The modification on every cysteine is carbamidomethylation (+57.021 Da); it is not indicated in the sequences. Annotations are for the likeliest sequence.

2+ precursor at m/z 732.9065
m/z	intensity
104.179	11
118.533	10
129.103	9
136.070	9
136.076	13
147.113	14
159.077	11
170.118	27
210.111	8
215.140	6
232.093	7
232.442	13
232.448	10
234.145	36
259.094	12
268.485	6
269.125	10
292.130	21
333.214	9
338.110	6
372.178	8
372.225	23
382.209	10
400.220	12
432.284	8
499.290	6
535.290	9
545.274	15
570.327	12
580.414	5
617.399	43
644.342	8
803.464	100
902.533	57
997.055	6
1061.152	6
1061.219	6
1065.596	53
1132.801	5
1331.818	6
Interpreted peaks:
147.113	y1
234.145	y2
333.214	y3
432.284	y4
617.399	y6
803.464	y8
902.533	y9
1065.596	y10
159.077	b2
400.220	b5
129.103	y1-H2O
382.209	b5-H2O
545.274	b6-H2O
644.342	b7-H2O
372.225	a5
292.130	int GAY
136.076	imm(Y)
Candidate: TGIGAYVAN[Deamidated]GKVVSK
Match confidence: confident, 98%
Molecular formula: C65H109N17O21
Error: +0.0 ppm
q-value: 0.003
Observed mass: 1463.798 Da

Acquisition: The sample was obtained from Mus musculus. Proteolytic enzyme: trypsin. The instrument was Q Exactive HF. Multiply charged fragments may be listed at their singly charged m/z, since the data were charge-deconvoluted.